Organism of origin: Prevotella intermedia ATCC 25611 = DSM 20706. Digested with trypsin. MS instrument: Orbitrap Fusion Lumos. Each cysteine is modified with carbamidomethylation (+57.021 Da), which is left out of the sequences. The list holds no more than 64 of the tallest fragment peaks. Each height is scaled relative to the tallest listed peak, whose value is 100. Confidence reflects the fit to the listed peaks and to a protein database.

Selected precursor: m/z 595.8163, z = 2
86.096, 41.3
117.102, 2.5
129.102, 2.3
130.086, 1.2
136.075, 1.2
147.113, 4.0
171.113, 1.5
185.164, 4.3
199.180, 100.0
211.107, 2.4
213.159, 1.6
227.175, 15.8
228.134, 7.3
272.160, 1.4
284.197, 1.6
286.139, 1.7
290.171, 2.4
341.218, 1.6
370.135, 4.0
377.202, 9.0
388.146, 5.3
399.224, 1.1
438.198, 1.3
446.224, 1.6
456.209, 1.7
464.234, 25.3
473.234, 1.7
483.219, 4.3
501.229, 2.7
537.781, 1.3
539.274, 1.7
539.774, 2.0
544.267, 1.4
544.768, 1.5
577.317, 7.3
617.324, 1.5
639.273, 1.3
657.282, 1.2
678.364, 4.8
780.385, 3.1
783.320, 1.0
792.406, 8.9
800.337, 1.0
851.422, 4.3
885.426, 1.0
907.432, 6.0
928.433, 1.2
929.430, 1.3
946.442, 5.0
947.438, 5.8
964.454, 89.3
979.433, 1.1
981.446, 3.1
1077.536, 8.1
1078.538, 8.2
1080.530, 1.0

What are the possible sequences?
LIGDNTISSE[+14.0157]K (fairly confident)

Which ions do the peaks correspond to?
86.096 -> Imm-L/I, 129.102 -> y1-H2O, 130.086 -> y1-NH3, 147.113 -> y1, 171.113 -> int. IG, 199.180 -> a2, 227.175 -> b2, 272.160 -> y2-H2O, 284.197 -> b3, 286.139 -> int. IGD, 290.171 -> y2, 377.202 -> y3, 388.146 -> int. GDNT, 399.224 -> b4, 446.224 -> y4-H2O, 464.234 -> y4, 539.274 -> y10++, 539.774 -> y10++ M+1, 577.317 -> y5, 678.364 -> y6, 792.406 -> y7, 907.432 -> y8, 946.442 -> y9-H2O, 947.438 -> y9-NH3, 964.454 -> y9, 1077.536 -> y10, 1078.538 -> y10 M+1